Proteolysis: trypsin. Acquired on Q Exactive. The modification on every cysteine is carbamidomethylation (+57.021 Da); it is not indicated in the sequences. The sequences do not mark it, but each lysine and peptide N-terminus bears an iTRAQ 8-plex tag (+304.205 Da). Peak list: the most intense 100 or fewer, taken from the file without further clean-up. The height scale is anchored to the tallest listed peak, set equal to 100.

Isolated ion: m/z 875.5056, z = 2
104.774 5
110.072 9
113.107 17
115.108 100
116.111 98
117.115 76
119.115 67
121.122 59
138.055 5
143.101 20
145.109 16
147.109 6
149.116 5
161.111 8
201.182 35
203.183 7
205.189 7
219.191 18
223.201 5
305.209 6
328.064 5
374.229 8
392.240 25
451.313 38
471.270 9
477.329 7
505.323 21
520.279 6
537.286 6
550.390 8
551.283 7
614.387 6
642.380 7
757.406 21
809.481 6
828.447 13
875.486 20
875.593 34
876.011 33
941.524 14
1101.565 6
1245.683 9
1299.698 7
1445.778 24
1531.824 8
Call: SLHDALCVVK
Confidence: 99%
Error: -5.8 ppm
Share of listed intensity explained: 69%
Bond coverage: 9 of 9
Order not shown by the fragments: none
Fragment matches:
m/z 110.072: immonium H
m/z 113.107: tag reporter
m/z 115.108: tag reporter
m/z 116.111: tag reporter
m/z 117.115: tag reporter
m/z 119.115: tag reporter
m/z 121.122: tag reporter
m/z 305.209: tag ion
m/z 392.240: b_1
m/z 451.313: y_1
m/z 471.270: b_6^2
m/z 477.329: a_2
m/z 505.323: b_2
m/z 550.390: y_2
m/z 551.283: b_7^2
m/z 614.387: a_3
m/z 642.380: b_3
m/z 757.406: b_4
m/z 809.481: y_4
m/z 828.447: b_5
m/z 941.524: b_6
m/z 1101.565: b_7
m/z 1245.683: y_8
m/z 1299.698: b_9